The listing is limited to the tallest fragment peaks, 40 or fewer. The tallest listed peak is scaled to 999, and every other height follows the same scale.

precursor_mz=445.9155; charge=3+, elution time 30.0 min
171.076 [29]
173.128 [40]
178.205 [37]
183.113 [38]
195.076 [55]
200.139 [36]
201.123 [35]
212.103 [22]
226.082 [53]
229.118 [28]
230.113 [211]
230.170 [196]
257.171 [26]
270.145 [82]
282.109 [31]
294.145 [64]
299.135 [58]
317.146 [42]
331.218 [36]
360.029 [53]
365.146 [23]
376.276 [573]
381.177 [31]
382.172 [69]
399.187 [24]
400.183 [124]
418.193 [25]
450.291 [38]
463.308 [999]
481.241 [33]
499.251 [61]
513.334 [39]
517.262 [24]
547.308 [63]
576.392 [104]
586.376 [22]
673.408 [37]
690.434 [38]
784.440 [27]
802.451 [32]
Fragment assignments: y2 = 463.31; y1 = 376.28; b2 = 230.11; cleaved tag = 230.17; b4-H2O = 400.18; y3 = 576.39; b5-H2O = 499.25; b3-H2O = 299.14; b3 = 317.15; TV-CO internal = 173.13; y4 = 690.43; TV-H2O internal = 183.11; y4-NH3 = 673.41; TV internal = 201.12; y5-NH3 = 802.45; VE internal = 229.12; b4 = 418.19; b5 = 517.26; b2-H2O = 212.10
Best candidate: TQSTVENLSK(tmt) (prob. 0.99)
Chemical formula: C53[13C]4H99N14[15N]O21
Theoretical neutral mass: 1334.7244 Da
Error: +0.2 ppm
Matched intensity: 75%
Cleavages seen: 8 of 9

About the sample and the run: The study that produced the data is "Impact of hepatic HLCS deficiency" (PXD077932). Sample source (organism): Mus musculus. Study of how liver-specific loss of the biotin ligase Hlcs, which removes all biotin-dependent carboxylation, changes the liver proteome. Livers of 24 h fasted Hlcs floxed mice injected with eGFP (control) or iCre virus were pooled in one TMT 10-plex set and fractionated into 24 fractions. Recorded for this sample: run type: fraction series; material: liver; genotype: Hlcs floxed; time: 24 h fasted; tmt mix: eGFP-injected control and iCre-injected Hlcs liver knockout; fraction: 8. Cleavage enzyme: trypsin. MS instrument: Orbitrap Fusion Lumos | fragmentation: HCD.